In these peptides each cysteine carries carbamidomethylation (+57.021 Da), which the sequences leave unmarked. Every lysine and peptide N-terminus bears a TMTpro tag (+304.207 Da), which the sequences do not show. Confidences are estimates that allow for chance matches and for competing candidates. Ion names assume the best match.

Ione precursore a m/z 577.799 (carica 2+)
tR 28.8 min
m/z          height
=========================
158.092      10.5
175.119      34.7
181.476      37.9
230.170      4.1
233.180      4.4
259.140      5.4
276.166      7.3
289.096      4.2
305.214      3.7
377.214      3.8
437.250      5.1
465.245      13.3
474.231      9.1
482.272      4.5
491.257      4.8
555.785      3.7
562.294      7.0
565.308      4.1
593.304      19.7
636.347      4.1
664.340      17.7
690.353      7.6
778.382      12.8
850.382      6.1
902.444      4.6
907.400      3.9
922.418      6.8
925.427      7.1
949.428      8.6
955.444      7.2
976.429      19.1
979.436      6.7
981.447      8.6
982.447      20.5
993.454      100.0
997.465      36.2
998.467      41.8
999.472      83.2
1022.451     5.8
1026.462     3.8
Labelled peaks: 175.119: y1 +R; 276.166: y2 +T; 377.214: y3 +T; 491.257: y4 +N; 562.294: y5 +A; 690.353: y6 +Q; 465.245: b1 +C; 593.304: b2 +Q; 664.340: b3 +A; 778.382: b4 +N; 158.092: y1-NH3; 259.140: y2-NH3; 474.231: y4-NH3; 437.250: a1; 565.308: a2; 636.347: a3; 305.214: intact tag
Leading candidate: CQANTTR
Conf.: secure
Alternatives: none
PTMs: only the fixed ones; Elemental formula: C39[13C]7H80N14[15N]2O16S; Matched intensity: 28%; Backbone bonds with an ion: 6 of 6; Precursor neutral mass: 1153.583 Da; Residues the ladder does not order: none

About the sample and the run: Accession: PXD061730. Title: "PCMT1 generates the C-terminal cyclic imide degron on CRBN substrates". The study covers Homo sapiens and Mus musculus. Recorded for this sample: run type: fraction series; material: hippocampus; tmt channels: wild type and Crbn knockout mice (4 each); fraction: 14. Digestion enzyme: trypsin. Instrument and fragmentation method: Orbitrap Eclipse, HCD.